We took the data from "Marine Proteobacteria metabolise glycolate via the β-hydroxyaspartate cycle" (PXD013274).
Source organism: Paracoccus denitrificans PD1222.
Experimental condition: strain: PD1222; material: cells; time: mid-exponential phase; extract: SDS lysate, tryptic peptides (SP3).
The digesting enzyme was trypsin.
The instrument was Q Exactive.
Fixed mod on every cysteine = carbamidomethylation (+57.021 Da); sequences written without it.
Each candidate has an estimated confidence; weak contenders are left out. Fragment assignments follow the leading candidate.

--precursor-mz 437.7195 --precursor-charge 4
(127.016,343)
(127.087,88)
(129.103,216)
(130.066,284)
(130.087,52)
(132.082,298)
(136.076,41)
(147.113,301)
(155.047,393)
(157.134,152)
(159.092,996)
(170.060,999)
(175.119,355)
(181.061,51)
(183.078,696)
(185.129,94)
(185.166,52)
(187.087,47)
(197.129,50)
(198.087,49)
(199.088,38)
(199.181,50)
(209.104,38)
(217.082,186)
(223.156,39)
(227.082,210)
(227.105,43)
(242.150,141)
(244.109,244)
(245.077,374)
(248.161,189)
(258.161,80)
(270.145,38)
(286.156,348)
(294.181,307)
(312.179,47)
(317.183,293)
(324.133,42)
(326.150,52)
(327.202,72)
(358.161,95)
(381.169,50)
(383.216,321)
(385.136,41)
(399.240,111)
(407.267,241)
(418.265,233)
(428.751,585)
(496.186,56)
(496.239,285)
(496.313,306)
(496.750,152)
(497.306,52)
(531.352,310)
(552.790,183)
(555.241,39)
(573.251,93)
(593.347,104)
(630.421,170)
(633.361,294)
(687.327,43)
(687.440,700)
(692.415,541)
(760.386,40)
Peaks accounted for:
- W immonium, 159.092
- y1, 175.119
- a2, 217.082
- b2, 245.077
- y2, 312.179
- y5++, 317.183
- b3, 358.161
- internal GWH, 381.169
- y3, 383.216
- y9++, 552.790
- b5-H2O, 555.241
- b5, 573.251
- y5, 633.361
Proposed sequence: DELQSAIDGWHIAHR (near certain, 99%)
Modifications: none | Molecular formula: C76H114N24O24 | Monoisotopic mass: 1746.8438 Da | Precursor error: +2.9 ppm | Bonds covered: 8 of 14 | Species: Paracoccus denitrificans | Residues the ladder does not order: D1-E2, Q4-S5, I7-W10, H11-I12
Likely also present: WGVIGLTK, 2+, precursor 437.26. Ions: y1 147.113, b2 244.109, y2 248.161, y4 418.265, y5 531.352, y6 630.421, y7 687.440